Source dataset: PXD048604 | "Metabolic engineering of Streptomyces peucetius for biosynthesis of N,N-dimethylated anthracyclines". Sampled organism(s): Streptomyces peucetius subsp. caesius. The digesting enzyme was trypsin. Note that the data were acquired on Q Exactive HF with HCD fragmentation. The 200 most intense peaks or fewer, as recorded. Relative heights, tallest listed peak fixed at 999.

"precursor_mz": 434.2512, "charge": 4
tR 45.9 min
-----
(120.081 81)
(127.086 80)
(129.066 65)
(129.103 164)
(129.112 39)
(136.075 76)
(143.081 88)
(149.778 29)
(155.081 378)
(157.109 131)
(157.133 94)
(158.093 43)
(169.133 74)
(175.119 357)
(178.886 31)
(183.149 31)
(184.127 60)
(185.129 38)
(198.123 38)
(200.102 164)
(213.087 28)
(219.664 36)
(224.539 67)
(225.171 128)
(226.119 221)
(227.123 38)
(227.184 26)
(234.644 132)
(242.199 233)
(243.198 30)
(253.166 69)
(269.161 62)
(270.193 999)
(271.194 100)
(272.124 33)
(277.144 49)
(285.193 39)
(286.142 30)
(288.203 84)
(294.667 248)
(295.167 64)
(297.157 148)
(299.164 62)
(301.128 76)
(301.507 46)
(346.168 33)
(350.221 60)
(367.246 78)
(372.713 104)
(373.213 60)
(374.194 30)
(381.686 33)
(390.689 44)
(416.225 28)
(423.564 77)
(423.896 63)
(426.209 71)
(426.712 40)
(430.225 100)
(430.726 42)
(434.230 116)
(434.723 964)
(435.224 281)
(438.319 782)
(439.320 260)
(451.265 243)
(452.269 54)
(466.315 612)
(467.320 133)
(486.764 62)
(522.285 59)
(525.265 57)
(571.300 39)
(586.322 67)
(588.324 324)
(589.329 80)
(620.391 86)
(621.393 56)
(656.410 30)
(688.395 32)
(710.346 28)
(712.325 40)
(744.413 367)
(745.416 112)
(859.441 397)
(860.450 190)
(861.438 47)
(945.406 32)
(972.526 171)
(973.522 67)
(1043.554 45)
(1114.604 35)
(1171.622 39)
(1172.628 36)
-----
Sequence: RLPVPGAALDGVHYLR
Assignment confidence: very high, 99%
Other possibilities: n/a
PTMs: none
Elemental formula: C79H128N24O20
Calculated monoisotopic mass: 1732.9737 Da
Precursor error: +1.2 ppm
Matched intensity: 75%
Backbone bonds with an ion: 13 of 15
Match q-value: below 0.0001
Precursor neutral mass: 1732.976 Da
Residues whose order the peaks leave open: R1-L2, G11-V12
Marked peaks: 270.193 is b2, 438.319 is a4, 466.315 is b4, 859.441 is y7, 155.081 is internal PG, 744.413 is y6, 175.119 is y1, 588.324 is y4, 439.320 is a4 M+1, 294.667 is y4^2, 451.265 is y3, 242.199 is a2, 226.119 is internal PGA, 860.450 is y7 M+1, 972.526 is y8, 200.102 is internal GAA, 297.157 is internal PGAA, 467.320 is b4 M+1, 157.109 is y1-H2O, 745.416 is y6 M+1, 372.713 is y6^2, 271.194 is b2 M+1, 430.225 is y7^2, 157.133 is internal AL-CO, 143.081 is internal AA, 620.391 is b6, 288.203 is y2, 589.329 is y4 M+1, 127.086 is b2-NH3^2, 367.246 is b3, 423.564 is y12^3, 136.075 is Y immonium, 301.128 is internal HY, 253.166 is b2-NH3, 973.522 is y8 M+1, 586.322 is y11^2, 129.066 is internal GA, 295.167 is y4^2 M+1, 423.896 is y12^3 M+1, 486.764 is y8^2, 373.213 is y6^2 M+1, 350.221 is b3-NH3, 184.127 is b3^2, 522.285 is y9^2, 525.265 is internal PGAALD, 621.393 is b6 M+1, 452.269 is y3 M+1, 1043.554 is y9, 158.093 is y1-NH3, 430.726 is y7^2 M+1, 129.112 is a1, 1171.622 is y11, 571.300 is y4-NH3, 227.123 is internal PGA M+1, 185.129 is internal AL, 1172.628 is y11 M+1, 1114.604 is y10, 272.124 is internal DGV, 286.142 is internal LDG